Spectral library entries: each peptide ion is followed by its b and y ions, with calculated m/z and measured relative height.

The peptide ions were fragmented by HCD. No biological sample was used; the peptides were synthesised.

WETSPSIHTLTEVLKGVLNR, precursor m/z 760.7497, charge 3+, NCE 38
<pre>
175.119;32.4 = y1,
289.162;5.6 = y2,
316.129;47.0 = b2,
343.719;10.9 = y6(2+),
402.246;14.8 = y3,
417.177;12.5 = b3,
501.314;11.3 = y4,
558.336;100.0 = y5,
621.382;5.7 = y11(2+),
671.906;7.0 = y12(2+),
686.431;47.6 = y6,
740.436;33.4 = y13(2+),
796.978;5.7 = y14(2+),
799.515;48.3 = y7,
840.494;6.7 = y15(2+),
889.020;39.6 = y16(2+),
898.583;24.8 = y8,
932.536;12.8 = y17(2+),
983.060;12.3 = y18(2+),
1027.626;22.2 = y9,
1128.674;41.9 = y10,
1241.758;32.1 = y11,
1342.805;49.6 = y12,
1479.864;31.9 = y13
</pre>

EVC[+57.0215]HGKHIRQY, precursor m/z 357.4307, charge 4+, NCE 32
<pre>
182.081;57.0 = y1,
346.858;29.9 = y8(3+),
358.696;50.9 = y5(2+),
400.201;27.8 = y9(3+),
451.254;31.8 = y7(2+),
466.241;63.1 = y3,
519.783;52.6 = y8(2+),
579.325;100.0 = y4,
599.799;30.6 = y9(2+),
716.384;52.9 = y5,
901.500;33.7 = y7
</pre>

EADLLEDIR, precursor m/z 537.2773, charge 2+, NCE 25
<pre>
175.119;7.6 = y1,
201.087;11.8 = b2,
288.203;42.2 = y2,
316.114;19.1 = b3,
323.182;3.4 = y5(2+),
379.724;5.4 = y6(2+),
403.230;26.9 = y3,
429.198;8.3 = b4,
437.237;1.6 = y7(2+),
472.756;0.4 = y8(2+),
532.273;100.0 = y4,
542.282;4.4 = b5,
645.357;96.9 = y5,
671.325;0.9 = b6,
758.441;14.7 = y6,
786.352;1.0 = b7,
873.468;27.4 = y7,
899.436;0.1 = b8,
944.505;2.3 = y8
</pre>

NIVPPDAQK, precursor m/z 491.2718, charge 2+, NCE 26
<pre>
147.113;0.6 = y1,
228.134;45.6 = b2,
275.171;0.2 = y2,
327.203;18.4 = b3,
328.174;9.9 = y6(2+),
346.208;1.3 = y3,
377.708;3.1 = y7(2+),
461.235;0.8 = y4,
558.288;7.1 = y5,
655.341;100.0 = y6,
754.409;44.3 = y7
</pre>

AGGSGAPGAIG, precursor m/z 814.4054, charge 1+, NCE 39
<pre>
129.066;9.0 = b2,
186.087;9.7 = b3,
189.123;26.3 = y2,
260.160;10.2 = y3,
273.119;12.6 = b4,
317.182;8.0 = y4,
330.141;30.8 = b5,
401.178;14.2 = b6,
414.235;100.0 = y5,
485.272;2.7 = y6,
498.231;3.6 = b7,
555.252;6.9 = b8,
626.289;5.8 = b9
</pre>

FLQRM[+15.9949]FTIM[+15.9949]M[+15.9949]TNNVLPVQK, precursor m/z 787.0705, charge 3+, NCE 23
<pre>
147.113;7.0 = y1,
275.171;10.7 = y2,
470.739;5.2 = b7(2+),
471.293;100.0 = y4,
584.377;25.8 = y5,
600.799;12.1 = b9(2+),
653.828;20.0 = y11(2+),
674.317;10.4 = b10(2+),
683.445;8.9 = y6,
692.355;3.3 = b5,
710.370;4.3 = y12(2+),
797.488;16.1 = y7,
838.883;9.7 = b13(2+),
888.418;45.1 = b14(2+),
911.531;12.1 = y8,
940.471;15.5 = b7,
944.960;29.6 = b15(2+),
1012.579;10.2 = y9,
1050.026;4.3 = y17(2+),
1053.555;18.9 = b8
</pre>

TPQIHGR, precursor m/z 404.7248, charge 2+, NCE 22
<pre>
175.119;31.2 = y1,
199.108;8.1 = b2,
232.140;7.3 = y2,
305.675;16.9 = y5(2+),
327.166;2.6 = b3,
354.201;100.0 = y6(2+),
369.199;18.0 = y3,
440.250;5.3 = b4,
482.283;18.0 = y4,
610.342;23.5 = y5,
707.395;2.4 = y6
</pre>

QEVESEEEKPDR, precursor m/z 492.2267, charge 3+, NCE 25
<pre>
175.119;1.3 = y1,
194.103;0.2 = y3(2+),
258.108;2.0 = b2,
258.150;0.8 = y4(2+),
290.146;0.1 = y2,
322.672;1.6 = y5(2+),
357.177;0.3 = b3,
387.193;5.2 = y6(2+),
387.199;5.2 = y3,
451.714;2.2 = y7(2+),
486.219;100.0 = b4,
495.230;26.5 = y8(2+),
515.294;1.3 = y4,
559.752;29.4 = y9(2+),
573.251;0.1 = b5,
609.286;19.5 = y10(2+),
644.336;1.0 = y5,
673.807;2.5 = y11(2+),
702.294;0.1 = b6,
773.379;0.8 = y6,
831.337;0.1 = b7,
902.421;0.2 = y7,
989.453;0.5 = y8
</pre>

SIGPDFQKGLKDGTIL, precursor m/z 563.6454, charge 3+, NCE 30
<pre>
132.102;27.3 = y1,
201.123;26.0 = b2,
245.186;7.0 = y2,
258.145;4.5 = b3,
610.356;5.0 = y11(2+),
646.377;4.6 = y6,
667.869;2.2 = y12(2+),
716.396;12.9 = y13(2+),
744.906;100.0 = y14(2+),
779.417;3.1 = b15(2+),
816.483;8.2 = y8,
944.578;3.2 = y9,
1072.636;1.6 = y10
</pre>